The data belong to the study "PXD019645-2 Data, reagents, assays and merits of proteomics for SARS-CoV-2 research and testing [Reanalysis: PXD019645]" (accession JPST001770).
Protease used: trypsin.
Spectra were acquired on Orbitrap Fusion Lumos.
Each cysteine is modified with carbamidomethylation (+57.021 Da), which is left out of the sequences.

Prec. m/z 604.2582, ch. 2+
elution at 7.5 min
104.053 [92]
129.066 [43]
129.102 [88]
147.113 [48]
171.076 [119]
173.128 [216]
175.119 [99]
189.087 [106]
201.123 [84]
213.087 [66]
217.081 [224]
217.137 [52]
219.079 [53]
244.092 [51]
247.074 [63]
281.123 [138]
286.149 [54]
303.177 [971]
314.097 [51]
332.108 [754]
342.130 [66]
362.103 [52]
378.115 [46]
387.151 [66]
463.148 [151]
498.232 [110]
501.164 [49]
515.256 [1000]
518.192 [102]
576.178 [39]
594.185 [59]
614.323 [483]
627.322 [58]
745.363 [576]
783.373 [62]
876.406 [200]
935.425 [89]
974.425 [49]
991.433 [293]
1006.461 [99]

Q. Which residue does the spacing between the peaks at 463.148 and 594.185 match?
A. Observed 131.037, residue mass 131.040, matched to methionine (M).

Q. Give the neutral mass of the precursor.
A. 1206.502 Da, which is the difference m/z − 1.00728 multiplied by 2.

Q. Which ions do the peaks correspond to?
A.
175.119  y1 +R
303.177  y2 +Q
515.256  y4 +PD
614.323  y5 +V
745.363  y6 +M
876.406  y7 +M
991.433  y8 +D
217.081  b2 +TD
332.108  b3 +D
463.148  b4 +M
594.185  b5 +M
286.149  y2-NH3
498.232  y4-NH3
314.097  b3-H2O
576.178  b5-H2O
189.087  a2
213.087  internal PD
219.079  internal DM-CO
244.092  internal DQ
247.074  internal DM
362.103  internal DDM
378.115  internal DMM
104.053  imm. M

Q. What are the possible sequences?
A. TDDMMVPDQR
Estimated confidence: confident, 99%
Next best: none in contention